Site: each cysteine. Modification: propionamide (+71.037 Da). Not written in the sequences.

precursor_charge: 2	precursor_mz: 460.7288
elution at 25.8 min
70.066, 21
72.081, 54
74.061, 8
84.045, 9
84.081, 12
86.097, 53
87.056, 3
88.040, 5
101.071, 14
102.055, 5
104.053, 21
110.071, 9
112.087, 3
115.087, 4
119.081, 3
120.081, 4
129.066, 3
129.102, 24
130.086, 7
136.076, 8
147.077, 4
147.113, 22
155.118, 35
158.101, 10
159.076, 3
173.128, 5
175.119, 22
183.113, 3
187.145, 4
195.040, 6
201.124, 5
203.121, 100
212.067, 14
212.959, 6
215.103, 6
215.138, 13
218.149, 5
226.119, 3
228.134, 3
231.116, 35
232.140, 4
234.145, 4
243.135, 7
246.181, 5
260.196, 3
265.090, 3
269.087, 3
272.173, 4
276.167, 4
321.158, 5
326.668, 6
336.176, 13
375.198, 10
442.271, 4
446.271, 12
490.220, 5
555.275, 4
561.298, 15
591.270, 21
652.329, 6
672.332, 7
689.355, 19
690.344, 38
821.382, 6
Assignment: VMVTDAER (very strong)
Modifications: none; Molecular formula: C37H65N11O14S; Error: -0.3 ppm; Intensity explained: 46%; Taxon: Bos taurus; Observed mass: 919.443 Da
Labelled peaks: a2 = 203.121, immonium V = 72.081, y6 = 690.344, b2 = 231.116, y1 = 175.119, immonium M = 104.053, y5 = 591.270, y3 = 375.198, immonium E-H2O = 84.045, immonium T = 74.061, y6-H2O = 672.332, y7 = 821.382, immonium E = 102.055, y4 = 490.220, immonium D = 88.040, internal VT = 201.124, internal VT-CO = 173.128, internal VT-H2O = 183.113, immonium R-NH3 = 112.087

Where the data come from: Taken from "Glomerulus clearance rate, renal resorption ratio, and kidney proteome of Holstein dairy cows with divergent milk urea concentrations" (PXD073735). Source species: Bos taurus. The sample: strain: German Holstein; material: kidney cortex and medulla; medium: total mixed ration, 15% crude protein. Protease for the digest: trypsin. Mass spectrometer: Q Exactive HF.